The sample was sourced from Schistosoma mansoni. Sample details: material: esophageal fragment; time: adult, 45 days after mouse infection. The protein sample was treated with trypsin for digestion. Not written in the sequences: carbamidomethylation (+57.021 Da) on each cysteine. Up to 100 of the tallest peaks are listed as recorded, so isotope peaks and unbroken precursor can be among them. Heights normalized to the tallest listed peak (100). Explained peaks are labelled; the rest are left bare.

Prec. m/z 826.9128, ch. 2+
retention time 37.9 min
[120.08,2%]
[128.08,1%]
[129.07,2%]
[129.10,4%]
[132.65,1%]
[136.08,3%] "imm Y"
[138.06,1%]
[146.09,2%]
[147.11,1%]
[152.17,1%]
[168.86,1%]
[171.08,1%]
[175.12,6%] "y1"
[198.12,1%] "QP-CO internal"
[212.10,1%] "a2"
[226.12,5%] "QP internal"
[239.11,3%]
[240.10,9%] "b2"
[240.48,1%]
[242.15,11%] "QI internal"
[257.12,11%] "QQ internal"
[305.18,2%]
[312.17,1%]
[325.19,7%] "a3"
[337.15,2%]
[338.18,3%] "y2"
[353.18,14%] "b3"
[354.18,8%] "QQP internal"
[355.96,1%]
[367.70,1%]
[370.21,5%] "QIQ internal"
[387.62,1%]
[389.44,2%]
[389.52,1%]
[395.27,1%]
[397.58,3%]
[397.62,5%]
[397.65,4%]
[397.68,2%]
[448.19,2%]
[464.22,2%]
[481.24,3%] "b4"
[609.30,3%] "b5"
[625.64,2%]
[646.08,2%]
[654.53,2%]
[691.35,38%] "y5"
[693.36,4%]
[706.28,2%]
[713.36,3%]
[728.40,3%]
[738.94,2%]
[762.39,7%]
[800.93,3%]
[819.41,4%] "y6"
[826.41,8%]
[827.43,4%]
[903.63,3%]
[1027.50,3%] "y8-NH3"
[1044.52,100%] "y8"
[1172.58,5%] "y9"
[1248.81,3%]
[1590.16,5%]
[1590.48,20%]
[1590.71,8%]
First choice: [-17.0265]-QQIQQPQQPQQYR (confident, 99%)
Modifications: cyclisation to pyroglutamate on the N-terminus; Calculated mass: 1651.8067 Da; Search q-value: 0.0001; Neutral mass: 1651.811 Da